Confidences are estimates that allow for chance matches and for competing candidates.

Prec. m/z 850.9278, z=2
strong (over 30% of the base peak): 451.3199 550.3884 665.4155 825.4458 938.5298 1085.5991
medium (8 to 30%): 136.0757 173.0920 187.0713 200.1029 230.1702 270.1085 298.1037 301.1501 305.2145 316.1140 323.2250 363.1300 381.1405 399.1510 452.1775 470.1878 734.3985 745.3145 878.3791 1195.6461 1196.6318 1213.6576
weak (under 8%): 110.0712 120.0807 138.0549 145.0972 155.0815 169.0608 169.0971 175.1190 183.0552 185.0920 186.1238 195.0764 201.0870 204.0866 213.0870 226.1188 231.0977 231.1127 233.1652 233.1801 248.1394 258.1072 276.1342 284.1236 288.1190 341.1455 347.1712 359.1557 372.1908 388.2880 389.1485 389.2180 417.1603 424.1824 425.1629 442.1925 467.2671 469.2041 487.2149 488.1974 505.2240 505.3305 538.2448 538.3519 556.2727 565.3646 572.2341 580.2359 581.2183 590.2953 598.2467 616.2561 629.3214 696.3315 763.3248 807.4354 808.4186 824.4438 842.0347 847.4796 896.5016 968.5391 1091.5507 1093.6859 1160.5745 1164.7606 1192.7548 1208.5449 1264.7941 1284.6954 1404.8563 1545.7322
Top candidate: EGETAQFLC[Carbamidomethyl]DVK[TMTpro]
Reliability: 99%
Elemental formula: C67[13C]7H118N16[15N]2O25S
Bonds covered: 10 of 11
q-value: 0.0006
Protein's organism: Rattus norvegicus
Precursor neutral mass: 1699.841 Da
Fragment assignments: {"y1": 451.3199, "y2": 550.3884, "y3": 665.4155, "y4": 825.4458, "y5": 938.5298, "y6": 1085.5991, "y7": 1213.6576, "y8": 1284.6954, "b2": 187.0713, "b3": 316.1140, "b4": 417.1603, "b5": 488.1974, "b6": 616.2561, "b7": 763.3248, "y4-H2O": 807.4354, "y4-NH3": 808.4186, "y7-H2O": 1195.6461, "y7-NH3": 1196.6318, "b2-H2O": 169.0608, "b3-H2O": 298.1037, "b4-H2O": 399.1510, "b5-H2O": 470.1878, "b6-H2O": 598.2467, "b7-H2O": 745.3145, "a3": 288.1190, "int(TA-CO)": 145.0972, "int(TA-H2O)": 155.0815, "int(TA)": 173.0920, "int(AQ)": 200.1029, "int(ET-H2O)": 213.0870, "int(ET)": 231.0977, "int(QF-CO)": 248.1394, "int(QF)": 276.1342, "int(TAQ)": 301.1501, "int(AQF)": 347.1712, "int(GETA)": 359.1557, "int(LC[Carbamidomethyl]D)": 389.1485, "int(QFL)": 389.2180, "immonium F": 120.0807, "tag ion": 305.2145}

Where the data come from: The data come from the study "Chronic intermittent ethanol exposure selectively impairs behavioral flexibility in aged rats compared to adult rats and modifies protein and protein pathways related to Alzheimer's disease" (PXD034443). Species sampled: Rattus norvegicus. The protease here was trypsin. MS instrument: Q Exactive HF.